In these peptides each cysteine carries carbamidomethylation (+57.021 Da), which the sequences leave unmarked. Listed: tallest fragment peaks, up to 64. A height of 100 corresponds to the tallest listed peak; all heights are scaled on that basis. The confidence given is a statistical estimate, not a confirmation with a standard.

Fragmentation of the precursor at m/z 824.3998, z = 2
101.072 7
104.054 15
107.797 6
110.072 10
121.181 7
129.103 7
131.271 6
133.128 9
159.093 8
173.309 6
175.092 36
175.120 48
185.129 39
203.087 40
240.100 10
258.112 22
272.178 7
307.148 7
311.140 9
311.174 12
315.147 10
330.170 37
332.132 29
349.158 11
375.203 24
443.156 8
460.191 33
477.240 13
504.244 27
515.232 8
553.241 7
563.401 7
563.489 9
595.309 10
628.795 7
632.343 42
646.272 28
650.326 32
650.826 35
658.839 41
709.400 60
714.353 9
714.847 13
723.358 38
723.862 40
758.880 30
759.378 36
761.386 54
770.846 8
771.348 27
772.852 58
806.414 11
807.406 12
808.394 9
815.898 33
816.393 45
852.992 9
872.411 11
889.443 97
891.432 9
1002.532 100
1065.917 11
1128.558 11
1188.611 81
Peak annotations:
101.072 → imm Q
104.054 → imm M
159.093 → imm W
175.092 → a2
175.120 → y1
203.087 → b2
240.100 → internal-EQ-H2O
258.112 → internal-EQ
315.147 → internal-QW
332.132 → b3
375.203 → y3
460.191 → b4
504.244 → y4
515.232 → internal-AEQW
628.795 → b10-NH3^2+
632.343 → y5
646.272 → b5
650.326 → y10-NH3^2+
650.826 → y10-NH3^2+ isotope
658.839 → y10^2+
714.353 → y11-H2O^2+
714.847 → y11-NH3^2+
723.358 → y11^2+
723.862 → y11^2+ isotope
758.880 → y12^2+
759.378 → y12^2+ isotope
761.386 → y6
872.411 → y7-NH3
889.443 → y7
1002.532 → y8
1188.611 → y9
Peptide call: MAEQWLQEKEAER (prob. 99%)
PTMs: none
Theoretical neutral mass: 1646.7723 Da
Precursor error: +7.8 ppm
Explained intensity: 66%
Cleavages seen: 11 of 12
Order taken from the database: A11-E12

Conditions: The sample is from Homo sapiens. The sample: extract: whole proteome; method: triplex SILAC (light/medium/heavy), basic reversed-phase fractionation, Q Exactive; silac mix: light DMSO, medium lenalidomide 1 uM, heavy lenalidomide 10 uM; fraction: 19. Digestion enzyme: trypsin. Spectra were acquired by HCD fragmentation.